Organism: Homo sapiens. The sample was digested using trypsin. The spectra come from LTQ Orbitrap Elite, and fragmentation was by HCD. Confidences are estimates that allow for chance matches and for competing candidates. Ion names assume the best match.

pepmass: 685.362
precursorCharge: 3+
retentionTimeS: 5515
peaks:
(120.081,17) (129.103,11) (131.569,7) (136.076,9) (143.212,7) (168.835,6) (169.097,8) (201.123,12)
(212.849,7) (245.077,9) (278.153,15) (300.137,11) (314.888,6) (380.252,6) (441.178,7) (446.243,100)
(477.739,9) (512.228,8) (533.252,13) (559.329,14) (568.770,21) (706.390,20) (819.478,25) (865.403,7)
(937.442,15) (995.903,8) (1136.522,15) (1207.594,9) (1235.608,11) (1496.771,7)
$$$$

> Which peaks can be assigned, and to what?
120.081,Imm-F
129.103,y1-H2O
136.076,Imm-Y
169.097,int(PA)
201.123,b2
278.153,y2
300.137,int(PAM)
446.243,y4
533.252,b9 2+
559.329,y5
568.770,b10 2+
706.390,y6
819.478,y7
937.442,b8
1136.522,b10
1235.608,b11

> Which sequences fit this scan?
LSSSRYQDQAVLFIPAMK
How sure: very high
Runners-up: none

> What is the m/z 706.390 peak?
The identity of the m/z 706.390 peak is y6: the last 6 residues (FIPAMK), charge 1+.

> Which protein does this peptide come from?
Platelet glycoprotein VI (GP6, Q9HCN6), residues 62 to 79.

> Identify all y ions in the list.
y2, y4, y5, y6 and y7.

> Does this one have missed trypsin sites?
1 missed, following R5.